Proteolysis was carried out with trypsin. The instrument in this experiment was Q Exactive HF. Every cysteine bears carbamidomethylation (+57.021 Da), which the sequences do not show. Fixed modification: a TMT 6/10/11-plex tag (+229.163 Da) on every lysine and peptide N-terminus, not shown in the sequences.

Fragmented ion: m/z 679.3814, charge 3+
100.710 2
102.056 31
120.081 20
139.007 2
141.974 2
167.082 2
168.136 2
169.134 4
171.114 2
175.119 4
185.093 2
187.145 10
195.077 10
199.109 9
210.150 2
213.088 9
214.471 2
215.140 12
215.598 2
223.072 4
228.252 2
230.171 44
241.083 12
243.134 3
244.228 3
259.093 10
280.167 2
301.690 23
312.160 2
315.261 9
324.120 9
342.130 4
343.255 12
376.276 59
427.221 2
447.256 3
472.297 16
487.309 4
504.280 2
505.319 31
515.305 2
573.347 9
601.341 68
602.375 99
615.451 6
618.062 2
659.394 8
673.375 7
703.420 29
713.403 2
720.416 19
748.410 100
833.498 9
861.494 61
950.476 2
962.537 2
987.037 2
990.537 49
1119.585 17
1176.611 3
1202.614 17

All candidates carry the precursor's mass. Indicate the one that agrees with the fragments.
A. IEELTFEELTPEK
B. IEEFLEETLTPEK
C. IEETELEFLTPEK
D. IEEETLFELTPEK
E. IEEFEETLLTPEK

B

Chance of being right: 0.99
Interpreted peaks: 376.28 y1 +K | 505.32 y2 +E | 602.38 y3 +P | 301.69 y3(2+) | 703.42 y4 +T | 343.26 b1 +I | 472.30 b2 +E | 601.34 b3 +E | 748.41 b4 +F | 861.49 b5 +L | 990.54 b6 +E | 1119.59 b7 +E | 487.31 y2-18 | 1202.61 b8-18 | 315.26 a1 | 573.35 a3 | 720.42 a4 | 833.50 a5 | 962.54 a6 | 673.38 p-18(3+) | 171.11 internal TP-28 | 187.15 internal TL-28 | 199.11 internal TP | 215.14 internal TL | 241.08 internal EE-18 | 243.13 internal LE | 259.09 internal EE | 102.06 imm. E | 120.08 imm. F | 230.17 cleaved tag